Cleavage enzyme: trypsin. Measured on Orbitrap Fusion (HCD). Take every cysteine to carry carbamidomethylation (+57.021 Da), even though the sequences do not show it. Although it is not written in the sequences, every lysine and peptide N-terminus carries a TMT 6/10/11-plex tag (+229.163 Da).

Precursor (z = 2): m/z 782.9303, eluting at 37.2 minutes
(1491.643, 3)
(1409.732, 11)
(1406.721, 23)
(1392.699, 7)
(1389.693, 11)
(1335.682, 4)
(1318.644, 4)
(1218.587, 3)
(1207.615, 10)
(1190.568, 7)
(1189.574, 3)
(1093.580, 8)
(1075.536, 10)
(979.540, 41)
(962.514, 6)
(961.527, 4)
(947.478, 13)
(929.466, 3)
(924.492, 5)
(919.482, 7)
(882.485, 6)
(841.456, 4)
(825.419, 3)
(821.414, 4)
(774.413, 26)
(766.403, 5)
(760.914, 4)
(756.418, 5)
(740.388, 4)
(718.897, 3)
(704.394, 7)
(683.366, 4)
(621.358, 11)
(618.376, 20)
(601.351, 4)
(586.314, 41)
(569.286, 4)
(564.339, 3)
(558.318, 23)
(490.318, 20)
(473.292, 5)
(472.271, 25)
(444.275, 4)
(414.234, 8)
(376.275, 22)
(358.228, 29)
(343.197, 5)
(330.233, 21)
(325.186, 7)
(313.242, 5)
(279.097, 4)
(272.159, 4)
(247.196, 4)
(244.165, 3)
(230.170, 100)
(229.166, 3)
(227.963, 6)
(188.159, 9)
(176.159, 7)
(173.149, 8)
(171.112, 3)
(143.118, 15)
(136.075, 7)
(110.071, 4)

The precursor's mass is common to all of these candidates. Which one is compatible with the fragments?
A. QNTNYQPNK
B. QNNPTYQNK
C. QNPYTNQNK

Answer: B (QNNPTYQNK). Count of matched b and y ions: 8 for A, 14 for B and 10 for C.

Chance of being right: 0.99
Labelled peaks:
376.275 y1
490.318 y2
618.376 y3
882.485 y5
979.540 y6
1093.580 y7
1207.615 y8
358.228 b1
472.271 b2
586.314 b3
683.366 b4
947.478 b6
1075.536 b7
1189.574 b8
473.292 y2-NH3
601.351 y3-NH3
961.527 y6-H2O
962.514 y6-NH3
569.286 b3-NH3
766.403 b5-H2O
929.466 b6-H2O
330.233 a1
444.275 a2
558.318 a3
919.482 a6
774.413 parent-NH3 2+
136.075 imm Y
230.170 whole tag